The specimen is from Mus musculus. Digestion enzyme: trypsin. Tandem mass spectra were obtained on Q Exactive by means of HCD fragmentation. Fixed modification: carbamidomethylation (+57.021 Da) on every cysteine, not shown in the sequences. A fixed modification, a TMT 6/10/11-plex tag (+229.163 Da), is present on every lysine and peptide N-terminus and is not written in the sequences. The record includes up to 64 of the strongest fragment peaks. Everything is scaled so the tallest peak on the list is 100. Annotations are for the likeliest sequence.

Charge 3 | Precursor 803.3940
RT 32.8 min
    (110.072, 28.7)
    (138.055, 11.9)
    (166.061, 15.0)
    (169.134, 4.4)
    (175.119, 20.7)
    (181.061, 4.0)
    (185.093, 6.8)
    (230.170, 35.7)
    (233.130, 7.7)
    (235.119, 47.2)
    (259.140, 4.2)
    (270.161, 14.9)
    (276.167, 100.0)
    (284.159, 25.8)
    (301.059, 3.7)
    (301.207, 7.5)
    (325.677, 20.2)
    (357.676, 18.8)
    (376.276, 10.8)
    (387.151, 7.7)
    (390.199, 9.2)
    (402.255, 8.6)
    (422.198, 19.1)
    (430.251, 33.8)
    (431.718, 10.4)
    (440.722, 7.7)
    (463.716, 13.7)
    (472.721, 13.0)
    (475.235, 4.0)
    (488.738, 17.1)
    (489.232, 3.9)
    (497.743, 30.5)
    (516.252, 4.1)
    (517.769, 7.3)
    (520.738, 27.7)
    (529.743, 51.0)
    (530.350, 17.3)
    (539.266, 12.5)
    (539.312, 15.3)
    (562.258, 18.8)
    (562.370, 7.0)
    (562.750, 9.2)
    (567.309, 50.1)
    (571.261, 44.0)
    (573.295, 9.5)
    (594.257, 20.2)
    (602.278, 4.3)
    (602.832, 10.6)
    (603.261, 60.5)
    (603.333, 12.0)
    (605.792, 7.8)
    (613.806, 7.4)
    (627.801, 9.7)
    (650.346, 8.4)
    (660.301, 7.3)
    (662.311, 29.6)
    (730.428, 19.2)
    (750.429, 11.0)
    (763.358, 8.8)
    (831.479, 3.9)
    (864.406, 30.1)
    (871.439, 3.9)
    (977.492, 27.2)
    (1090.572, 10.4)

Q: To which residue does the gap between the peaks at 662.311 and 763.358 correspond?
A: With a residue mass of 101.048, threonine (T) matches the gap of 101.047.

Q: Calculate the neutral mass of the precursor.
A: With 1.00728 as the proton mass, (m/z − 1.00728) × 3 = 2407.160 Da.

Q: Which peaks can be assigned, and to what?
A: [(175.119, "y1 +R"), (276.167, "y2 +T"), (662.311, "y6"), (763.358, "y7 +T"), (864.406, "y8 +T"), (977.492, "y9 +L"), (1090.572, "y10 +I"), (301.207, "b1 +A"), (430.251, "b2 +E"), (567.309, "b3 +H"), (284.159, "b3++"), (357.676, "b4++ +M(+15.99)"), (422.198, "b5++ +E"), (472.721, "b6++ +T"), (529.743, "b7++ +N"), (603.261, "b8++ +M(+15.99)"), (259.140, "y2-NH3"), (650.346, "b4-CH4SO"), (463.716, "b6-H2O++"), (520.738, "b7-H2O++"), (594.257, "b8-H2O++"), (402.255, "a2"), (539.312, "a3"), (185.093, "int PS"), (387.151, "int PSSD"), (110.072, "imm. H"), (230.170, "whole tag")]

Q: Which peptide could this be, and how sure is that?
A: AEHM(+15.99)ETNM(+15.99)LILTTPSSDTR
Est. probability: 0.99